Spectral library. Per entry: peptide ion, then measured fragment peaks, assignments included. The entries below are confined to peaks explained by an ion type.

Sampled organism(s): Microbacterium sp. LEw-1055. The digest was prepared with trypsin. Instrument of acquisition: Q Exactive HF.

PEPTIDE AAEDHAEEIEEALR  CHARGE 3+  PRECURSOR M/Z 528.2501
110.0717/52% [imm(H)],
115.0871/66% [a2],
143.0813/16% [b2],
158.0925/12% [y1-NH3],
175.1188/100% [y1],
253.0934/12% [int. DH],
271.1792/12% [y2-NH3],
288.2037/11% [y2],
359.2401/55% [y3],
382.1359/11% [int. EDH],
453.1720/12% [int. AEDH],
488.2812/51% [y4],
524.2064/12% [b5],
595.2511/14% [b6],
617.3255/80% [y5],
724.2914/18% [b7],
853.3300/39% [b8],
988.4967/13% [y8]
Estimated probability: 99%